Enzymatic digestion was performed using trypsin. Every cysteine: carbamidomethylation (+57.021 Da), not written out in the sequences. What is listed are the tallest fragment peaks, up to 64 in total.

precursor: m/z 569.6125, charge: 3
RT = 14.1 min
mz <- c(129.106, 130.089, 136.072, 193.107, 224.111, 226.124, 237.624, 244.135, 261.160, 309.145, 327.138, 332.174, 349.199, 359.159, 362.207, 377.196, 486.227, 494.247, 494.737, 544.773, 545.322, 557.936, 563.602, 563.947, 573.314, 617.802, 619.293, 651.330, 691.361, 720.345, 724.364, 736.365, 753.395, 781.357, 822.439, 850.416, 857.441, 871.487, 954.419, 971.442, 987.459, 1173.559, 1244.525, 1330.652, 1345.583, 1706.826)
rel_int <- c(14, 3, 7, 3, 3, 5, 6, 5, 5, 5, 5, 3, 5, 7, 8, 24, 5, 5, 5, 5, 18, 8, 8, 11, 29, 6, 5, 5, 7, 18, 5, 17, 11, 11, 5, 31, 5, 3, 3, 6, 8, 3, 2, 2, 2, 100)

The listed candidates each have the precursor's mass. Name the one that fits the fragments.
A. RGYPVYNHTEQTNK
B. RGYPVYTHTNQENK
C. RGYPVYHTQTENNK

A

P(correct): 0.99
Peak assignments: b4^2 at 237.62, y2 at 261.16, a3 at 349.20, y3 at 362.21, b3 at 377.20, y8^2 at 486.23, b8^2 at 494.25, b9^2 at 544.77, a5 at 545.32, precursor-H2O^3 at 563.60, precursor-NH3^3 at 563.95, b5 at 573.31, y5 at 619.29, y6 at 720.35, b6 at 736.37, b7 at 850.42, y8-NH3 at 954.42, y8 at 971.44, y11 at 1330.65, precursor at 1706.83